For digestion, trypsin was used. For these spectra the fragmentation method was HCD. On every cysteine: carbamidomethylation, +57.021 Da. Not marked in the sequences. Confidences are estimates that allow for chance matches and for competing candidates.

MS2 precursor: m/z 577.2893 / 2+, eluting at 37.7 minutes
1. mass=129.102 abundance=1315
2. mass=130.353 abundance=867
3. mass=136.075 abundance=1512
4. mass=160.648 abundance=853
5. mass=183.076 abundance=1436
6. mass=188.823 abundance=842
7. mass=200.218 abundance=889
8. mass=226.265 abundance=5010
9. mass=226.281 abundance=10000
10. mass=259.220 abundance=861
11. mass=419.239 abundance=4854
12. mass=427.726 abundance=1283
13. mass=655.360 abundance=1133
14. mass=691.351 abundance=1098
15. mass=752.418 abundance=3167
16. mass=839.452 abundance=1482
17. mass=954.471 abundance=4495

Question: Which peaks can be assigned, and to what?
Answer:
y3+ 419.239
y5+ 655.360
y6+ 752.418
y7+ 839.452
y8+ 954.471
b2-NH3+ 183.076

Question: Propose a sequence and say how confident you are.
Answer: AQDSPHVPFR - 0.99

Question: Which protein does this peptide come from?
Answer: Kinesin motor domain-containing protein (CHLRE_13g588600v5, A0A2K3D0X3, Chlamydomonas reinhardtii), residues 302 to 311.

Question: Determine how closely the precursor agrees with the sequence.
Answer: The mass error is -3.1 ppm, as the calculated m/z is 577.2911.